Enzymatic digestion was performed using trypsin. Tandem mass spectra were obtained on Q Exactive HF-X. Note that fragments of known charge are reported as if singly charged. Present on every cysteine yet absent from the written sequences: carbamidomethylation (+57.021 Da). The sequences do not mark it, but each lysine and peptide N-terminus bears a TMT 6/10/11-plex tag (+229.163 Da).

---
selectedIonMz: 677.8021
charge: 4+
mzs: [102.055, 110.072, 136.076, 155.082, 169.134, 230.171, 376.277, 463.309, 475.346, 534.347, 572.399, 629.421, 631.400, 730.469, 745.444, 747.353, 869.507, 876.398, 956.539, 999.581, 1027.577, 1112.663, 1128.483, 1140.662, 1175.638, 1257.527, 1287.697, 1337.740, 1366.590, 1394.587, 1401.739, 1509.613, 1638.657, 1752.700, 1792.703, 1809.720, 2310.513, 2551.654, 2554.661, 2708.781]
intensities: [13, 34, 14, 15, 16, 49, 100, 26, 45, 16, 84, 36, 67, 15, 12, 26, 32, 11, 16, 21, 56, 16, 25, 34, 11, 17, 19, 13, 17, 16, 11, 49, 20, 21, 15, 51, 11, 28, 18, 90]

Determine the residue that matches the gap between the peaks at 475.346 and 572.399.
That is a gap of 97.053, so it matches proline (P) (residue mass 97.053).

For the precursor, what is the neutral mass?
2707.179 Da, found by subtracting 1.00728 from the m/z and multiplying the difference by 4.

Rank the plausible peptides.
FAS(+79.97)DDEHDEHDENGATGPVK 0.99

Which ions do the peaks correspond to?
  376.277 y1
  475.346 y2
  572.399 y3
  629.421 y4
  730.469 y5
  747.353 b5-H3PO4
  876.398 b6-H3PO4
  1128.483 b8-H3PO4
  1257.527 b9-H3PO4
  1394.587 b10-H3PO4
  1509.613 b11-H3PO4
  1638.657 b12-H3PO4
  1752.700 b13-H3PO4
  1809.720 b14-H3PO4
  155.082 internal GP
  102.055 imm. E
  110.072 imm. H
  230.171 cleaved tag

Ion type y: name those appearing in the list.
y1, y2, y3, y4 and y5.

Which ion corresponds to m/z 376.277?
m/z 376.277 = y1; the last residue (K), charge 1+.

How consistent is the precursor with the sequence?
The calculated m/z comes out at 677.8024, for an error of -0.4 ppm.